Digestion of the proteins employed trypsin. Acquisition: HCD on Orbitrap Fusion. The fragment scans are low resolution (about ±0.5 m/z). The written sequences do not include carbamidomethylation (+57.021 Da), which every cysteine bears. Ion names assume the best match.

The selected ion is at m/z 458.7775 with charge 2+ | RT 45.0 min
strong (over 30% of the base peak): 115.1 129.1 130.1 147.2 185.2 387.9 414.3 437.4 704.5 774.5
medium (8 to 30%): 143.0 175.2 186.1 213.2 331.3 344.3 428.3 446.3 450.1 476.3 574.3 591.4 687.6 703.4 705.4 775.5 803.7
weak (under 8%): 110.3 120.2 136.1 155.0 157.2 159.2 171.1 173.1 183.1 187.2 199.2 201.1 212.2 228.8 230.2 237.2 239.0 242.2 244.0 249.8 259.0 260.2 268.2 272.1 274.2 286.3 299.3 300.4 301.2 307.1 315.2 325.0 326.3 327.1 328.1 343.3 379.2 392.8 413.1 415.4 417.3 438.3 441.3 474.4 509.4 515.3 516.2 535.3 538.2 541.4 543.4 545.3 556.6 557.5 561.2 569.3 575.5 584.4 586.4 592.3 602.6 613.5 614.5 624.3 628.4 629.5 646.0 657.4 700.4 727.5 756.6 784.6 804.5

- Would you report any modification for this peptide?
  Yes, carbamylation on the N-terminus.

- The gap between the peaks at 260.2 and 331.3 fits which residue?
  With a residue mass of 71.0, alanine (A) matches the gap of 71.1.

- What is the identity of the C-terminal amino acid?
  Residue: lysine (K).

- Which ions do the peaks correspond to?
  * 115.1 = a1
* 129.1 = y1-H2O
* 143.0 = b1
* 147.2 = y1
* 230.2 = b2
* 260.2 = y2
* 315.2 = a3
* 331.3 = y3
* 343.3 = b3
* 344.3 = y6 2+
* 387.9 = y7 2+
* 428.3 = y4-H2O
* 446.3 = y4
* 450.1 = p-H2O 2+
* 569.3 = b5-NH3
* 574.3 = y5
* 575.5 = y5 iso1
* 586.4 = b5
* 657.4 = b6
* 687.6 = y6
* 774.5 = y7
* 775.5 = y7 iso1

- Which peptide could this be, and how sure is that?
  [Carbamyl]-VSLKDAIK (prob. 0.85)

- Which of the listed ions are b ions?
  b1, b2, b3, b5 and b6.

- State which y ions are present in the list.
  y1, y2, y3, y4, y5, y6 and y7.

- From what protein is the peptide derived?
  PepSY domain-containing protein (KEC54_22350, A0AAX3WCC1), residues 149 to 156 (not unique: other genes encoding it, 2).

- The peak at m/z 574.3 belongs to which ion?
  You are looking at y5 at m/z 574.3, which corresponds to the last 5 residues (KDAIK), charge 1+.